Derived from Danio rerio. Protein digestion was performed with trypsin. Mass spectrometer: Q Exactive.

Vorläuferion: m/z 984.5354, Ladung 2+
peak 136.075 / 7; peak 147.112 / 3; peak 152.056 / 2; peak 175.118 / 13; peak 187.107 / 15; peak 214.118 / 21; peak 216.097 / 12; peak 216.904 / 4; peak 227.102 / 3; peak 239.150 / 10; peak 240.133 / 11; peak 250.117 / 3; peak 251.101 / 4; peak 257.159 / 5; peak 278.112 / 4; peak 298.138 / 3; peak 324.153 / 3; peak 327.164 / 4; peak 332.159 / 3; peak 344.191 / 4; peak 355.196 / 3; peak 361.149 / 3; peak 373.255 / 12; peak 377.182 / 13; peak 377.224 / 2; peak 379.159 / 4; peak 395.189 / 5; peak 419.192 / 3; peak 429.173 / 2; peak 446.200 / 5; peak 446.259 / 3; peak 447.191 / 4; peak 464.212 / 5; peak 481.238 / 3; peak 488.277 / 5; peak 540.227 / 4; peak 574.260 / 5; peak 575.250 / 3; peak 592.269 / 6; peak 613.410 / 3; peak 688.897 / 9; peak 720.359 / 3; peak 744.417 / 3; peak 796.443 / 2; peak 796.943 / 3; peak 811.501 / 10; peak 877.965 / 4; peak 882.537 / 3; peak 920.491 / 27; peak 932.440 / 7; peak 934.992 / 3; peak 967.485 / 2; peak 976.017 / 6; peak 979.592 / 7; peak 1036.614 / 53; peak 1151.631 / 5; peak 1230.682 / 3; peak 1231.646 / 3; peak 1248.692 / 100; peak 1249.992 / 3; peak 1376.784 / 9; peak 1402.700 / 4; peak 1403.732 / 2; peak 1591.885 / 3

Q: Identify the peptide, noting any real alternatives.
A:
- VNYSQKPDGPAPIIDVVR | 0.99

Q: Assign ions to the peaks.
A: 136.075 = imm Y, 175.118 = y(1), 214.118 = b(2), 216.097 = int. SQ, 250.117 = int. NY-CO, 251.101 = int. YS, 257.159 = y(2)-NH3, 278.112 = int. NY, 344.191 = int. SQK, 361.149 = int. YSQ-H2O, 373.255 = y(3), 377.182 = b(3), 379.159 = int. YSQ, 446.200 = b(4)-H2O, 447.191 = b(4)-NH3, 464.212 = b(4), 488.277 = y(4), 574.260 = b(5)-H2O, 575.250 = b(5)-NH3, 592.269 = b(5), 688.897 = y(13)^2, 720.359 = b(6), 744.417 = y(14)-NH3^2, 796.443 = y(15)^2, 796.943 = y(15)^2+i, 811.501 = y(7), 877.965 = y(16)^2, 882.537 = y(8), 932.440 = b(8), 934.992 = y(17)^2, 976.017 = precursor-NH3^2, 979.592 = y(9), 1036.614 = y(10), 1151.631 = y(11), 1230.682 = y(12)-H2O, 1248.692 = y(12), 1376.784 = y(13), 1591.885 = y(15)

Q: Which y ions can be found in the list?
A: y1, y3, y4, y7, y8, y9, y10, y11, y12, y13, y15, y16 and y17.